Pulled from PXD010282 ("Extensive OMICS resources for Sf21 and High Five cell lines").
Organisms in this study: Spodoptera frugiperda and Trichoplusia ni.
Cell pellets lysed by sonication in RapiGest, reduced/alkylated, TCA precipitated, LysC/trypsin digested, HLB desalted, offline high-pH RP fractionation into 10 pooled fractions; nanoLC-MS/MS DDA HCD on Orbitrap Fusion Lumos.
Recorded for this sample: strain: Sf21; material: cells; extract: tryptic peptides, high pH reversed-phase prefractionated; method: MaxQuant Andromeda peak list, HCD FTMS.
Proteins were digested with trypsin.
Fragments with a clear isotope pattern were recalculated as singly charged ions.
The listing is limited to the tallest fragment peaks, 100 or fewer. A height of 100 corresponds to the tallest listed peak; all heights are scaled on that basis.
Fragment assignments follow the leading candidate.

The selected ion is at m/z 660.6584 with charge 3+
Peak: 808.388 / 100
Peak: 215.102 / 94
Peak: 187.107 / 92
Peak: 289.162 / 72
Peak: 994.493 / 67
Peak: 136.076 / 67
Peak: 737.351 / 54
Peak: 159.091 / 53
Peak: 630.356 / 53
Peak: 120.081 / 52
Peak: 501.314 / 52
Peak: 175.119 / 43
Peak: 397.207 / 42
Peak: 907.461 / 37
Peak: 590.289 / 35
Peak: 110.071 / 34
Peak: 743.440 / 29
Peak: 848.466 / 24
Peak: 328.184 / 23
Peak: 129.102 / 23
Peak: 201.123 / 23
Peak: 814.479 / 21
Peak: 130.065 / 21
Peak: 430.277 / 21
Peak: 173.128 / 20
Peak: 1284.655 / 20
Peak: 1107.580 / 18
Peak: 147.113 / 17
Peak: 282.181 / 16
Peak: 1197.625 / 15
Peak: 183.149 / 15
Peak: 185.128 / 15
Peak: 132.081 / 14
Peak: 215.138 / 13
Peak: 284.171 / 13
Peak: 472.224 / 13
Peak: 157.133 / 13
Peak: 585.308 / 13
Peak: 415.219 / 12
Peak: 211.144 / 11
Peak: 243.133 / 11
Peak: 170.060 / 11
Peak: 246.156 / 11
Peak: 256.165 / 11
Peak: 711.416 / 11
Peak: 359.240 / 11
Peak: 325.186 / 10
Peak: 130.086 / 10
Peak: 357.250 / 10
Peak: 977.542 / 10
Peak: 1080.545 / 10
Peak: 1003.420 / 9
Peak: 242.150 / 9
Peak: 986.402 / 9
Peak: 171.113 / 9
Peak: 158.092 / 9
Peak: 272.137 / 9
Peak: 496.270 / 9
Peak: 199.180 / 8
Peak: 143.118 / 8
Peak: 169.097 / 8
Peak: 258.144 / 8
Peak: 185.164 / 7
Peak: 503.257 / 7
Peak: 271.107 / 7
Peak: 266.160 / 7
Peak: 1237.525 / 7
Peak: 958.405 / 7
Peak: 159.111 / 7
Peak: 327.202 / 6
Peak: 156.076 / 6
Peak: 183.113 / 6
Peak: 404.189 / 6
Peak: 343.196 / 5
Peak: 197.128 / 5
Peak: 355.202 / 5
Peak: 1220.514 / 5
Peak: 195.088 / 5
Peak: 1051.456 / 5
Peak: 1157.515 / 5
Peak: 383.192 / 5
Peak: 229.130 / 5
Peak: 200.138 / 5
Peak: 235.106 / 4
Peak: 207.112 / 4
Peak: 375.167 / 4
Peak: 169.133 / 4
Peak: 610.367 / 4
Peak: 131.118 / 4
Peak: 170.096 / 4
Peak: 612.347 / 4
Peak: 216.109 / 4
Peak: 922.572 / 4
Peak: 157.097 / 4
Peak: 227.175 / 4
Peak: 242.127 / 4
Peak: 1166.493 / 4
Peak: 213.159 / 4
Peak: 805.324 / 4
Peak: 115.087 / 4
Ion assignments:
m/z 110.07: imm(H)
m/z 136.08: imm(Y)
m/z 158.09: y1-NH3
m/z 159.09: imm(W)
m/z 175.12: y1
m/z 229.13: y2-NH3
m/z 246.16: y2
m/z 256.17: internal AAL
m/z 327.20: internal AALA
m/z 359.24: y3
m/z 430.28: y4
m/z 501.31: y5
m/z 612.35: y6-H2O
m/z 630.36: y6
m/z 743.44: y7
m/z 814.48: y8
m/z 977.54: y9
m/z 1003.42: b9
m/z 1166.49: b10
m/z 1197.63: y11
m/z 1237.53: b11
m/z 1284.66: y12
Plausible peptides: {"WTVDGHSGYYALEAALAR": 0.99}
PTMs: none
Theoretical neutral mass: 1978.9537 Da
Mass error: -0.2 ppm
Explained intensity: 28%
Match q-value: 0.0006
Measured neutral mass: 1978.953 Da
Order not fixed by the main ion series: W1-H6, G8-Y9